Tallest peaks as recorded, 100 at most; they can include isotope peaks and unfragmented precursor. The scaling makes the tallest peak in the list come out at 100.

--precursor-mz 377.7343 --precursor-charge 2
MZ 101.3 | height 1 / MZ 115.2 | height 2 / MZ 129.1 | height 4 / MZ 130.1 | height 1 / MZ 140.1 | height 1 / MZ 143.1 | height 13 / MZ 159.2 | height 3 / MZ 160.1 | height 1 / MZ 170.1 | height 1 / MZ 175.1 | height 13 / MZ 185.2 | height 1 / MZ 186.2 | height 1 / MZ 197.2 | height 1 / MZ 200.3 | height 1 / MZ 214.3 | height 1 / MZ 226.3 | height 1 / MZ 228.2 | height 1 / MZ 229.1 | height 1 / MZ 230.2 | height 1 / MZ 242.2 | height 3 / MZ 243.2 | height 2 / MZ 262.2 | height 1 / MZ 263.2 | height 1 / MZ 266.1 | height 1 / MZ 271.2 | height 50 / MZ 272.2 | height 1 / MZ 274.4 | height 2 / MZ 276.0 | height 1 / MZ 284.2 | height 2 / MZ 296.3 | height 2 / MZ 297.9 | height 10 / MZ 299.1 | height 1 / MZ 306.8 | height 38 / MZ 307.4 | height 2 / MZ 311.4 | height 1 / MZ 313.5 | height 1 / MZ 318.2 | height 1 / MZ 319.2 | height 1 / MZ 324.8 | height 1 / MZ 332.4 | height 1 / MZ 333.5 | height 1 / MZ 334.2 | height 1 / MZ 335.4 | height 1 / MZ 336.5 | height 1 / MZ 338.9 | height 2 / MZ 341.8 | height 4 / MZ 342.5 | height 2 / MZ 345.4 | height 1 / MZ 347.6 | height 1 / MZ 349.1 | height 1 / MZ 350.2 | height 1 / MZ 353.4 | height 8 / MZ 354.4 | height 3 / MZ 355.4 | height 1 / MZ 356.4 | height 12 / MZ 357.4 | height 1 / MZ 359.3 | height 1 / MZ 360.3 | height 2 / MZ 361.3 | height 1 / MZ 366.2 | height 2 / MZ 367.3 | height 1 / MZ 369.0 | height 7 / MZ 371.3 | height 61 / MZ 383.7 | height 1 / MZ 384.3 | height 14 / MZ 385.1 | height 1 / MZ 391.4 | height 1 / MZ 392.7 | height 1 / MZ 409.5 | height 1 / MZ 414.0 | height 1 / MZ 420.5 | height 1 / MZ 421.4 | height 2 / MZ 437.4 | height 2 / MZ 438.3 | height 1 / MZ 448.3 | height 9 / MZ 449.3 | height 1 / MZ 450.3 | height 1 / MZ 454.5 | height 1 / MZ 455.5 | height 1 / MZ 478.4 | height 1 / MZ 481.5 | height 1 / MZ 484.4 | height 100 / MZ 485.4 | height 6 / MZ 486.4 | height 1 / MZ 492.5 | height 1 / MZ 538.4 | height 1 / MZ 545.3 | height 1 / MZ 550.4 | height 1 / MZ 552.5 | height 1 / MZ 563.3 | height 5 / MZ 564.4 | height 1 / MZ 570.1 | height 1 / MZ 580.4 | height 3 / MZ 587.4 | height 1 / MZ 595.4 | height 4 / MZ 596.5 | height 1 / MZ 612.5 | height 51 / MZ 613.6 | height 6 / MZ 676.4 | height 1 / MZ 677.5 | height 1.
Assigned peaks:
y4	484.4
y3	371.3
y5	612.5
b3	271.2
y5^2	306.8
b4	384.3
y1	175.1
b2	143.1
a4	356.4
y3-18	353.4
prec-18^2	369.0
y4 isotope	485.4
y5 isotope	613.6
y5-17	595.4
b6	580.4
a2	115.2
y5-17 isotope	596.5
Candidate peptides: {"AAQLPVR": 0.99}
Molecular formula: C33H59N11O9; Monoisotopic mass: 753.4497 Da; Matched intensity: 78%; Bonds covered: 4 of 6; Observed mass: 753.454 Da

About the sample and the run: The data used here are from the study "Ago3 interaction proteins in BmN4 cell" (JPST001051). Material from Bombyx mori was analysed. The study looks for proteins that co-immunoprecipitate with the PIWI protein Ago3 in silkworm BmN4 cells, to find a Vasa-like helicase acting in piRNA ping-pong amplification. Lysates prepared with or without 1 mM EDTA were immunoprecipitated with anti-Ago3 antibody and the bound proteins were identified by mass spectrometry. The sample: strain: BmN4; material: cell lysate; extract: anti-Ago3 immunoprecipitate. Digested with trypsin. Precursors were fragmented using CID; instrument: LTQ Orbitrap Velos. Fragment tolerance: 0.5 m/z.